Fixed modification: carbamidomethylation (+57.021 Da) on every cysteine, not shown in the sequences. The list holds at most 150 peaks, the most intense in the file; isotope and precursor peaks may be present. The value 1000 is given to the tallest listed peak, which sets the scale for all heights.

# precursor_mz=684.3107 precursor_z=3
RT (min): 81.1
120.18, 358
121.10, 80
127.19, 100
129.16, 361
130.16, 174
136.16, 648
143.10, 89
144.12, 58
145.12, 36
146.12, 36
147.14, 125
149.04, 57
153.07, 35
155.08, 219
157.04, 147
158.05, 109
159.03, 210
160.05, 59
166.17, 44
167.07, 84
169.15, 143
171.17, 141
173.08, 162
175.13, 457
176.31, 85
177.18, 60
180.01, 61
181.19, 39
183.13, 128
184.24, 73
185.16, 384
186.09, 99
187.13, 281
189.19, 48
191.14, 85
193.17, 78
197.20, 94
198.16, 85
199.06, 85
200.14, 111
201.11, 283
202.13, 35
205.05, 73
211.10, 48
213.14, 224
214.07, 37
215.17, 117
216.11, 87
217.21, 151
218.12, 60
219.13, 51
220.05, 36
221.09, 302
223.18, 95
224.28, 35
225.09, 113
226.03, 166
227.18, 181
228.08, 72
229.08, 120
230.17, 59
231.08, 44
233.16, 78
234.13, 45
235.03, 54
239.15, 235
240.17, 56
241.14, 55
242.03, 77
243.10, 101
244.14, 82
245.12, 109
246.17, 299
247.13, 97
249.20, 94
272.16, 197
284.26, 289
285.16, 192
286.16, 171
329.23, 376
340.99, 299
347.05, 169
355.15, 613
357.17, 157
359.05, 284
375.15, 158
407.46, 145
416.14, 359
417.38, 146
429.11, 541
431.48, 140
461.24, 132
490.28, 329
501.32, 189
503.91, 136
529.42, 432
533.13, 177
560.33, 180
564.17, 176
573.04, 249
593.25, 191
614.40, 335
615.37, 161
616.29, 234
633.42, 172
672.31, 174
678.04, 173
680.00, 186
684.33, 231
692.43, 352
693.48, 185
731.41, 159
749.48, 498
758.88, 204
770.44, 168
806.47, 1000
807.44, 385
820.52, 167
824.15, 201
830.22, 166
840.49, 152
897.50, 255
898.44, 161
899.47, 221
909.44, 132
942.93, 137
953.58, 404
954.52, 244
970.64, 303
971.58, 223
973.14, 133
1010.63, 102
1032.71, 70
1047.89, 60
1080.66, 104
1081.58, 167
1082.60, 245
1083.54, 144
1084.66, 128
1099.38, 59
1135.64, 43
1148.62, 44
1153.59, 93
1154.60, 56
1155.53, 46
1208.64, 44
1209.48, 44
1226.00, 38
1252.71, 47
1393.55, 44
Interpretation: MNYSVSDTAEFGGYLSGPR (0.99)
Modifications: none | Chemical formula: C89H131N23O31S | Calculated monoisotopic mass: 2049.9102 Da | Error: +0.0 ppm | Share of listed intensity explained: 30% | Protein match: Ketol-acid reductoisomerase (NADP(+)) (ilvC, A0QUX8) | Position in protein: 248-266 | Taxon: Mycolicibacterium smegmatis | Neutral mass: 2049.910 Da | Residues the ladder does not order: M1-N2, Y3-T8
What each peak is:
* 175.13 = y1
* 272.16 = y2
* 329.23 = y3
* 416.14 = y4
* 529.42 = y5
* 692.43 = y6
* 749.48 = y7
* 806.47 = y8
* 953.58 = y9
* 1082.60 = y10
* 1153.59 = y11
* 246.17 = b2
* 731.41 = y7-H2O
* 1135.64 = y11-H2O
* 229.08 = b2-NH3
* 614.40 = b11-H2O^2+
* 120.18 = F immonium
* 136.16 = Y immonium
* 693.48 = y6 13C
* 807.44 = y8 13C
* 954.52 = y9 13C
* 1083.54 = y10 13C
* 1154.60 = y11 13C

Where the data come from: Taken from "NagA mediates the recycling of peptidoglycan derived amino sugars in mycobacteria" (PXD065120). Species of origin: Mycolicibacterium smegmatis. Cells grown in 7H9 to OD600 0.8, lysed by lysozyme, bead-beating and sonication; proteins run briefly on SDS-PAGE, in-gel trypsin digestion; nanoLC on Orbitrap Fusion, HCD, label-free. Recorded for this sample: material: whole cells; medium: Middlebrook 7H9; time: mid-exponential phase (OD600 0.8); genotype: wild type. Proteolytic enzyme: trypsin. Mass spectrometer used: Orbitrap Fusion. Fragment masses are of low resolution, good to about 0.5 m/z.